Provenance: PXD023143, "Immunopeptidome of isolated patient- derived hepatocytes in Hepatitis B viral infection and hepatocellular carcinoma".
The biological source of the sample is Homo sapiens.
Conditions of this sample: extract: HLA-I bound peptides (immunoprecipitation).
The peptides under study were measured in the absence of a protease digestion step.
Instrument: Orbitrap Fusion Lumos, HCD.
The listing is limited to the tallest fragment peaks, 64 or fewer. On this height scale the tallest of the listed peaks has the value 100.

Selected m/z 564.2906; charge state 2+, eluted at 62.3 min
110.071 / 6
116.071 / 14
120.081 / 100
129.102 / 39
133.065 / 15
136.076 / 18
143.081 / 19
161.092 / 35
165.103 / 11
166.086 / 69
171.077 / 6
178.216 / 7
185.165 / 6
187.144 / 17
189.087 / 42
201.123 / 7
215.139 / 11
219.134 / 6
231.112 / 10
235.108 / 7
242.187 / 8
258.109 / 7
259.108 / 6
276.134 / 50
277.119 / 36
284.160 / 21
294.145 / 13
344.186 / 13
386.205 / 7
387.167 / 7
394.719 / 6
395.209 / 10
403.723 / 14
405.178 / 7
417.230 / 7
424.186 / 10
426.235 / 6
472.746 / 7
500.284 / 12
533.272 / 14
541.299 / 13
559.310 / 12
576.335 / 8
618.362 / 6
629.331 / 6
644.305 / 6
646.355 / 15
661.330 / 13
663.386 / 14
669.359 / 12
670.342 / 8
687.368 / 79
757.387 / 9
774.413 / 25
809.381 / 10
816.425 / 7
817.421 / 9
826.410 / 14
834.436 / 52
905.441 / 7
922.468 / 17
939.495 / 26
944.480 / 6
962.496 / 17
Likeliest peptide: STLKEQFQF
Conf.: 99%
PTMs: none
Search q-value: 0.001
Source protein: Serine hydrolase-like protein 2 (SERHL2, Q9H4I8)
Position in protein: 271-279
Precursor neutral mass: 1126.567 Da
Order not shown by the fragments: S1-T2, K4-E5
Peak assignments:
mz,ion
120.081,Imm-F
161.092,a2
166.086,y1
171.077,b2-18
187.144,int. TL-28
189.087,b2
215.139,int. TL
242.187,int. LK
258.109,int. EQ
276.134,y2-18
277.119,y2-17
284.160,b3-18
294.145,y2
344.186,b6(2+)
386.205,int. KEQ
387.167,int. EQF-18
405.178,int. EQF
424.186,y3-17
472.746,b8-18(2+)
533.272,int. KEQF
541.299,b5-18
559.310,b5
669.359,b6-18
670.342,b6-17
687.368,b6
809.381,y6-17
816.425,b7-18
826.410,y6
834.436,b7
922.468,y7-17
939.495,y7
944.480,b8-18
962.496,b8